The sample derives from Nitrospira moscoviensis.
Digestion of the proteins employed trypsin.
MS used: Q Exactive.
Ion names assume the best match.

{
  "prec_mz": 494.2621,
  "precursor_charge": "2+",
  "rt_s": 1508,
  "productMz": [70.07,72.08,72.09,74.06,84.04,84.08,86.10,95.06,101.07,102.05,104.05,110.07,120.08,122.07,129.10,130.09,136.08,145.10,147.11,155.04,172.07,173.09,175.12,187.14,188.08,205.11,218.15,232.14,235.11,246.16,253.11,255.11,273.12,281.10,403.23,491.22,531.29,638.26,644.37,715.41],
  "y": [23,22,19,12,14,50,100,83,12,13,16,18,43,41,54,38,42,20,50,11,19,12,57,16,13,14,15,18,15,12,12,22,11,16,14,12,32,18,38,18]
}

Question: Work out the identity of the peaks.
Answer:
mz,ion
175.12,y1
403.23,y3
531.29,y4
644.37,y5
715.41,y6
172.07,b2
273.12,b3
155.04,b2-NH3
255.11,b3-H2O
74.06,imm(T)
84.04,imm(Q-NH3)
86.10,imm(L/I)
101.07,imm(Q)

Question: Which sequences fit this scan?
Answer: GNTALQLDR
Conf.: secure, 99%

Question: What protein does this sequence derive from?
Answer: HTH luxR-type domain-containing protein (NITMOv2_0968, A0A0K2G8Z9), residues 6 to 14.